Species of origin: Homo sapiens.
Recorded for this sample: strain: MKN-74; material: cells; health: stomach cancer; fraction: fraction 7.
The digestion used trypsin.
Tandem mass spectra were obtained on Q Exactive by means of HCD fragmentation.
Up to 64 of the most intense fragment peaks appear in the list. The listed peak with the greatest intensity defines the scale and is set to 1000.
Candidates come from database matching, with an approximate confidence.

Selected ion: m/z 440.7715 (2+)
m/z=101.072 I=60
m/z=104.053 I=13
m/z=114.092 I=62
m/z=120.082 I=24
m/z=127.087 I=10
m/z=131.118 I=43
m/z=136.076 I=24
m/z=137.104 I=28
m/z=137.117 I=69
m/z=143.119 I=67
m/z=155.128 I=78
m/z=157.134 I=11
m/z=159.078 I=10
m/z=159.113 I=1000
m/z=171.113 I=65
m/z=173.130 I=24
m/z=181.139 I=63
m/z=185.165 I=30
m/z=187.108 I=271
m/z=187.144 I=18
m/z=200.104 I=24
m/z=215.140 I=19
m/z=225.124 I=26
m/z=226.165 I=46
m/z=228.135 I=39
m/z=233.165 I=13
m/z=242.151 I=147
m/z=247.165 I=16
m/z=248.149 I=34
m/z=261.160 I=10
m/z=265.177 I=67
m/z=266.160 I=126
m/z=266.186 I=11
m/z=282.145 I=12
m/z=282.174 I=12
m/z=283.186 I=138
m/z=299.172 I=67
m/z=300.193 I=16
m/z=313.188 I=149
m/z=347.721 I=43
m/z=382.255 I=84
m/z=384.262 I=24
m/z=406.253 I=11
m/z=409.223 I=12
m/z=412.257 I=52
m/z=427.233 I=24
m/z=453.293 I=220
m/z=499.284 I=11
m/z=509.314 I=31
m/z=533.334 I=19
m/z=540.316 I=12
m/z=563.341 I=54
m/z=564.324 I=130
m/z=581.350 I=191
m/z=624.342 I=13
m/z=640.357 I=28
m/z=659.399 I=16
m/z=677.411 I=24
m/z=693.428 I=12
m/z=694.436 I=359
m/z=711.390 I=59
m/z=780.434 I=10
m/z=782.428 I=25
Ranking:
1) SVLQAVQK[+8.0142]	50%
2) SVIQAVQK[+8.0142]	50%
I/L variants: identical fragment masses.
Assigned peaks (best match): immonium Q = 101.072; y1-H2O = 137.117; int(AV-CO) = 143.119; y1 = 155.128; a2 = 159.113; int(AV) = 171.113; b2 = 187.108; int(QA) = 200.104; int(VQ) = 228.135; int(LQ) = 242.151; y2-H2O = 265.177; y2-NH3 = 266.160; y2 = 283.186; int(QAV) = 299.172; b3 = 300.193; int(LQA) = 313.188; y6++ = 347.721; y3 = 382.255; int(VLQA) = 412.257; int(QAVQ) = 427.233; y4 = 453.293; b5 = 499.284; y5-NH3 = 564.324; y5 = 581.350; y6-NH3 = 677.411; y6 = 694.436